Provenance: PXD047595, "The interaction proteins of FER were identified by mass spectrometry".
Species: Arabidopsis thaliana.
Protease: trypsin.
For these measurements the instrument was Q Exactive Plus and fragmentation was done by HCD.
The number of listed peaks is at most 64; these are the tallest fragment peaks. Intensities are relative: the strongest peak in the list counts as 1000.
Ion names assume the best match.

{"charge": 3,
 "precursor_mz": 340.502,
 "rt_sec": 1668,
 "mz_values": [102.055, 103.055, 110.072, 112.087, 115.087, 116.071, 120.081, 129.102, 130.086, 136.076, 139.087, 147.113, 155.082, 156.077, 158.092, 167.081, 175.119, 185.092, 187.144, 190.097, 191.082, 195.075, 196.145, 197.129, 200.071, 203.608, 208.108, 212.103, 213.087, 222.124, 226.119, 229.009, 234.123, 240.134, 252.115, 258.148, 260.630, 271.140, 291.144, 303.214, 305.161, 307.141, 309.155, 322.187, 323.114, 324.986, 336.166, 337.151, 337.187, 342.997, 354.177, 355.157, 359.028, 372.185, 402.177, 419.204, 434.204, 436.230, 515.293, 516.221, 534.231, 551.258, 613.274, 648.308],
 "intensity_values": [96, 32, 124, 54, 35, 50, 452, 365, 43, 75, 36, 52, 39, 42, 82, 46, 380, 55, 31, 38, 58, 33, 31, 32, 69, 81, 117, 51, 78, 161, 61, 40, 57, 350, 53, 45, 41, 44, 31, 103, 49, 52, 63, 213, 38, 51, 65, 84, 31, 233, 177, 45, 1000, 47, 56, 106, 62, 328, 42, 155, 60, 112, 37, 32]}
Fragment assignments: a1 (102.055), R-NH3 immonium (112.087), F immonium (120.081), y1-NH3 (158.092), y1 (175.119), b4-H2O^2 (226.119), b2-H2O (240.134), b2 (258.148), y2-NH3 (305.161), y2 (322.187), b3-H2O (354.177), b3 (372.185), y3-NH3 (419.204), y3 (436.230), y4-NH3 (534.231), y4 (551.258), y5 (648.308)
Candidate: EKNPDNFR
Posterior probability: 0.99
PTMs: none; Molecular formula: C43H66N14O15; Monoisotopic mass: 1018.4832 Da; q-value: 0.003; Observed mass: 1018.484 Da; Stretches of unproven order: E1-K2